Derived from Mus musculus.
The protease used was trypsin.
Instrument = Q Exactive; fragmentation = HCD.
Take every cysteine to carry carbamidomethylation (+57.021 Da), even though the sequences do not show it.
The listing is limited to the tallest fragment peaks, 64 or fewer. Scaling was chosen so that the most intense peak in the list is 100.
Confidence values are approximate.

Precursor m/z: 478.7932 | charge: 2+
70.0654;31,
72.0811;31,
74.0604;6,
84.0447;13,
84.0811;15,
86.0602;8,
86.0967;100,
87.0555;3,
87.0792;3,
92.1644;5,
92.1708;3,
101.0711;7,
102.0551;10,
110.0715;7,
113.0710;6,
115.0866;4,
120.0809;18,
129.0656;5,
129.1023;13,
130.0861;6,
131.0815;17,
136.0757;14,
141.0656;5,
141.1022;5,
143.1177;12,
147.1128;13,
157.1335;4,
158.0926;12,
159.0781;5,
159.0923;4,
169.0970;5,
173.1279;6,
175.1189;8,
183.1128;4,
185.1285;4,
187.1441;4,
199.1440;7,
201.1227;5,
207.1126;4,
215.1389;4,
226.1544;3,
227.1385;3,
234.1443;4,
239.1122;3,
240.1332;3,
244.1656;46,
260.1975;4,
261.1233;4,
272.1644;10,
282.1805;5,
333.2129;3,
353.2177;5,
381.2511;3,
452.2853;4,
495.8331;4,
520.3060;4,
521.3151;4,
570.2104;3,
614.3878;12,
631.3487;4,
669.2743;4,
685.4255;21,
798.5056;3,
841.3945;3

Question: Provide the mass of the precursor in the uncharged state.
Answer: 955.572 Da, found by subtracting 1.00728 from the m/z and multiplying the difference by 2.

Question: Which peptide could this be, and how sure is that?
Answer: {"ASLAPEKLK": 0.99}

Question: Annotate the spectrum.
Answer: 86.0967 [imm(L/I)] | 244.1656 [a3] | 70.0654 [imm(P)] | 685.4255 [y6] | 131.0815 [a2] | 84.0811 [imm(K-NH3)] | 129.1023 [y1-H2O] | 84.0447 [imm(E-H2O)] | 147.1128 [y1] | 614.3878 [y5] | 102.0551 [imm(E)] | 272.1644 [b3] | 130.0861 [y1-NH3] | 173.1279 [internal SL-CO] | 169.0970 [internal AP] | 282.1805 [internal LAP] | 201.1227 [internal SL] | 159.0781 [b2] | 141.0656 [b2-H2O] | 141.1022 [internal AP-CO] | 185.1285 [internal LA] | 183.1128 [internal SL-H2O] | 157.1335 [internal LA-CO] | 260.1975 [y2] | 798.5056 [y7]